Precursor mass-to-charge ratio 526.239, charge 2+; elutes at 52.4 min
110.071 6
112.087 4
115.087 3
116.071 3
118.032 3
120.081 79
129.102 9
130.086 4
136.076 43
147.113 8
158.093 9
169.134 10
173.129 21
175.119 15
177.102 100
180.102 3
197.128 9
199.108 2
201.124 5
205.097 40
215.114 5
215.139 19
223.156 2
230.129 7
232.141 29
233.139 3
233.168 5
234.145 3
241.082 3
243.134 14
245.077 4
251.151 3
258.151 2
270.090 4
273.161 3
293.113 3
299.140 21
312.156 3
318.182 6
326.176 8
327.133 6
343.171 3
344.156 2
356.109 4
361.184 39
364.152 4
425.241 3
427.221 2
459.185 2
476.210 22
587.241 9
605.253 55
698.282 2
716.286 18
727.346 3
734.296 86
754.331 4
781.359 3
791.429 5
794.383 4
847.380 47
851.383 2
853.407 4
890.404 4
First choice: GFLEEDEGR (0.99)
Intensity explained: 71%
Backbone bonds with an ion: 7 of 8
Species: Bombyx mori
Neutral mass: 1050.463 Da
Residues the ladder does not order: G1-F2
Matched peaks:
imm. R-NH3	112.09
imm. F	120.08
y1-NH3	158.09
y1	175.12
a2	177.10
b2	205.10
y2-NH3	215.11
int. LE-CO	215.14
y2	232.14
int. LE	243.13
int. ED	245.08
b3	318.18
y3-H2O	343.17
y3-NH3	344.16
y3	361.18
y4-NH3	459.19
y4	476.21
y5-H2O	587.24
y5	605.25
y6-H2O	716.29
y6	734.30
y7	847.38

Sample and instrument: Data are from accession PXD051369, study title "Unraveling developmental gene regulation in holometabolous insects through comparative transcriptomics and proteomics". Source species: Bombyx mori. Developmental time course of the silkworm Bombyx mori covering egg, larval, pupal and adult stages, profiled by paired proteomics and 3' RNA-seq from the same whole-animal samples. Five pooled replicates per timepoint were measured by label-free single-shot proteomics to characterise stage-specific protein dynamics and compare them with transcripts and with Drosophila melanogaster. Experimental condition: material: whole animal; time: egg, freshly laid (white); stage: egg. Enzymatic digestion was performed using trypsin. Instrument: Orbitrap Exploris 480 (fragmentation by HCD).